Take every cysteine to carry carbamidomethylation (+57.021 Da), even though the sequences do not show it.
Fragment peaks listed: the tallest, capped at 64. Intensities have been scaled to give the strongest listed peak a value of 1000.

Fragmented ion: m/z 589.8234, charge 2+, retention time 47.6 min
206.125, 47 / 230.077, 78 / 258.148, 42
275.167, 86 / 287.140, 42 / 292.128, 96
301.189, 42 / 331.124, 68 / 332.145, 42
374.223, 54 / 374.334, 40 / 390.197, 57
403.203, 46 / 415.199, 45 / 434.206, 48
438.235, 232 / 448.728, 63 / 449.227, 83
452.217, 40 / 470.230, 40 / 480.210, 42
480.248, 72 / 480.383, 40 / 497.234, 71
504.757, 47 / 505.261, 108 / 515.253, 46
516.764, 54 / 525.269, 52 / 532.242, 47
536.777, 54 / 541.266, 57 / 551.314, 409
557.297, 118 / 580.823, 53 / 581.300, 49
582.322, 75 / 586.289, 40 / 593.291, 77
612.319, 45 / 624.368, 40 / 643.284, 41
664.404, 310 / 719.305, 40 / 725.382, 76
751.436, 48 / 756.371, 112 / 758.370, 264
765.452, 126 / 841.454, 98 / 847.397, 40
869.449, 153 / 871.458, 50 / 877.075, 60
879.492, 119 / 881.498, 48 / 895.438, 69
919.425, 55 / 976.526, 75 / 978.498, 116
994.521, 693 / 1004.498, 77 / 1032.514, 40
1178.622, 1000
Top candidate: ALDNTLLYQK
Match confidence: 0.99
Runners-up: none in contention
Formula: C53H87N13O17
Calculated mass: 1177.6343 Da
Error: -1.7 ppm
Cleavages seen: 7 of 9
Measured neutral mass: 1177.632 Da
Stretches of unproven order: A1-L2, Q9-K10
Explained peaks: 258.148 y2-NH3, 275.167 y2, 331.124 int. DNT, 374.223 y6-H2O 2+, 438.235 y3, 497.234 b5-H2O, 515.253 b5, 551.314 y4, 580.823 p-H2O 2+, 664.404 y5, 765.452 y6, 879.492 y7, 994.521 y8

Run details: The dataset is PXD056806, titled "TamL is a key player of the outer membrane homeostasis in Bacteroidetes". Taxon: Flavobacterium johnsoniae. Sample conditions: medium: CYE medium. Cleaved with trypsin. Measurements were performed with timsTOF Pro as the instrument.